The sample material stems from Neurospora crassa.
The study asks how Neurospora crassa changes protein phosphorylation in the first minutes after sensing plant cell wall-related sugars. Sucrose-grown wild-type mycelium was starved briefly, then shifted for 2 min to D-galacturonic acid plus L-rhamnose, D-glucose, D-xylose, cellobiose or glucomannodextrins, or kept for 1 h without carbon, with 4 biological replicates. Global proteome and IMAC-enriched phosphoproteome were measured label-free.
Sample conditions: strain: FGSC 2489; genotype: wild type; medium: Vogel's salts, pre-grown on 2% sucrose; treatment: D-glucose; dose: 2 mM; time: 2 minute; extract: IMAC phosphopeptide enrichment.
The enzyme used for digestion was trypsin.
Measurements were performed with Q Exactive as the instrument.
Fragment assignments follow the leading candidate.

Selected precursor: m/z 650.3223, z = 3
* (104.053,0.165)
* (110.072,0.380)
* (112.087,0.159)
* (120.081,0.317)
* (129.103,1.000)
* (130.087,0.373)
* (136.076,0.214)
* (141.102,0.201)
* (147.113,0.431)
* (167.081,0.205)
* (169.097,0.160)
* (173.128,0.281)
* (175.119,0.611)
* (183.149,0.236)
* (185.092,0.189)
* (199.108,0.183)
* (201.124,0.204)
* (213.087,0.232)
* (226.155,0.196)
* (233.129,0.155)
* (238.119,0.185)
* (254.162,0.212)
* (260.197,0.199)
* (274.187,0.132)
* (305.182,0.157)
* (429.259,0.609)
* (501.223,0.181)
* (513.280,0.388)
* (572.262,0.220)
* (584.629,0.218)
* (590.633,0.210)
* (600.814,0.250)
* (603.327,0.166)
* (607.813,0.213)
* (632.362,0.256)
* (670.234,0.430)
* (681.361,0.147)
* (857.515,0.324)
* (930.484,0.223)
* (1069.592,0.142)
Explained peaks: 147.113 [y1]; 305.182 [y3]; 632.362 [y6]; 857.515 [y8]; 429.259 [y8²⁺]; 1069.592 [y10]; 670.234 [b5]; 129.103 [y1-H2O]; 130.087 [y1-NH3]; 201.124 [y2-NH3]; 501.223 [b4-H3PO4]; 572.262 [b5-H3PO4]; 104.053 [imm. M]; 112.087 [imm. R-NH3]
Interpretation: RM[+15.9949]S[+79.9663]QAPLPDPKDIVSAK, 0.90
Molecular formula: C80H138N23O29PS
Calculated mass: 1947.9489 Da
Matched intensity: 43%
Backbone bonds with an ion: 6 of 16
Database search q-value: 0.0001
Protein: Elongation of fatty acids protein (NCU06694, Q1K743)
Residues: 304-320
Organism: Neurospora crassa
Observed mass: 1947.945 Da
Order taken from the database: R1-A5, P6-L7, P8-D9, P10-K11, D12-V14, S15-A16